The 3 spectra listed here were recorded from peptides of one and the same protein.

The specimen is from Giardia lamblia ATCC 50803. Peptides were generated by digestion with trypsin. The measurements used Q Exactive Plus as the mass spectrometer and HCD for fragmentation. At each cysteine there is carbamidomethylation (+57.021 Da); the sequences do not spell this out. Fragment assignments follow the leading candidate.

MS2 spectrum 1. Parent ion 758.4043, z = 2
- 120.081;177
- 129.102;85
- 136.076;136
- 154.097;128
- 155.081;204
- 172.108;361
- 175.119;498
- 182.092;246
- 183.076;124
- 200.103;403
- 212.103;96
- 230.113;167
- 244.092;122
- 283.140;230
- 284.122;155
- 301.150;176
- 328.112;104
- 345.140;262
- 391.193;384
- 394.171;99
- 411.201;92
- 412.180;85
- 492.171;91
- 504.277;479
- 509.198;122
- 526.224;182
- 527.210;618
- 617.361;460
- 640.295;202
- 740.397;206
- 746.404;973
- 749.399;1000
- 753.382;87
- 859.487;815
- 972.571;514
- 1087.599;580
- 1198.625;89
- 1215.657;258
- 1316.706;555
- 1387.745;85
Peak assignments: y1 at 175.119, y3 at 391.193, y4 at 504.277, y5 at 617.361, y6 at 746.404, y7 at 859.487, y8 at 972.571, y9 at 1087.599, y10 at 1215.657, y11 at 1316.706, y12 at 1387.745, b2 at 200.103, b3 at 301.150, y10-NH3 at 1198.625, b2-H2O at 182.092, b2-NH3 at 183.076, b3-H2O at 283.140, b3-NH3 at 284.122, b4-H2O at 411.201, b4-NH3 at 412.180, b5-H2O at 526.224, b5-NH3 at 527.210, b6-NH3 at 640.295, b7-NH3 at 753.382, a2 at 172.108, precursor-H2O^2+ at 749.399, internal TQ-H2O at 212.103, internal TQ at 230.113, internal QD at 244.092, internal TQD at 345.140
Peptide matches:
1. QATQDLIEIITDR (99%)

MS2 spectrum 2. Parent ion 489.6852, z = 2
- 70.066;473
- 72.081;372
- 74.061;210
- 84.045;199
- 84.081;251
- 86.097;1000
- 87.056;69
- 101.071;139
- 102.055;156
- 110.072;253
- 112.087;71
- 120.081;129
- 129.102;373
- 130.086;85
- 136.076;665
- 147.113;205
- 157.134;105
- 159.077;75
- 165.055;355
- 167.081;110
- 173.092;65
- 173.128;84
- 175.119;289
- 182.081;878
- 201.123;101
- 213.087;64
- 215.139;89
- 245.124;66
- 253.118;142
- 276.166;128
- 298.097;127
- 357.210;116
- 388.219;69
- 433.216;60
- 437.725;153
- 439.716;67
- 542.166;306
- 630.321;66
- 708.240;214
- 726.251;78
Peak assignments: y1 at 182.081, y2 at 253.118, b2 at 298.097, b4 at 542.166, b6 at 726.251, b6-H2O at 708.240, imm. P at 70.066, imm. E-H2O at 84.045, imm. E at 102.055, imm. H at 110.072, imm. Y at 136.076
Peptide matches:
1. HCDEPSAY (98%)

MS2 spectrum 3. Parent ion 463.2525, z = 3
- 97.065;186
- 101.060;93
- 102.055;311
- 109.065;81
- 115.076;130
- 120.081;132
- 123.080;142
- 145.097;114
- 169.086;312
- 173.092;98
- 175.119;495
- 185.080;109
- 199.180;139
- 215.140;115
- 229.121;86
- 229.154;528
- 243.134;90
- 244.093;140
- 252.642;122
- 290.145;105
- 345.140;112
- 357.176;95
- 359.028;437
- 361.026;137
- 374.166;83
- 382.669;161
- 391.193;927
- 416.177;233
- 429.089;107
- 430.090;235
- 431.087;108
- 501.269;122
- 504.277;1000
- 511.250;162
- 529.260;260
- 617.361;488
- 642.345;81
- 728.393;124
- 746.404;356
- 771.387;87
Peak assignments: y1 at 175.119, y2 at 290.145, y3 at 391.193, y4 at 504.277, y4^2+ at 252.642, y5 at 617.361, y6 at 746.404, b2 at 173.092, b4 at 416.177, b5 at 529.260, b6 at 642.345, b7 at 771.387, y3-NH3 at 374.166, y6-H2O at 728.393, b5-H2O at 511.250, a2 at 145.097, a5 at 501.269, internal IT at 215.140, internal IE at 243.134, internal QD at 244.093, internal TQD at 345.140, internal QDL at 357.176, imm. E at 102.055
Peptide matches:
1. ATQDLIEIITDR (99%)

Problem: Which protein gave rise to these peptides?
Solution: Ribosomal protein S14 (GL50803_007878, E2RU83, Giardia intestinalis).

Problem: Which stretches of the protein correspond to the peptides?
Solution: HCDEPSAY (59-66), QATQDLIEIITDR (70-82), ATQDLIEIITDR (71-82).

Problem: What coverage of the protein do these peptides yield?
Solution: 21/145 residues (14%).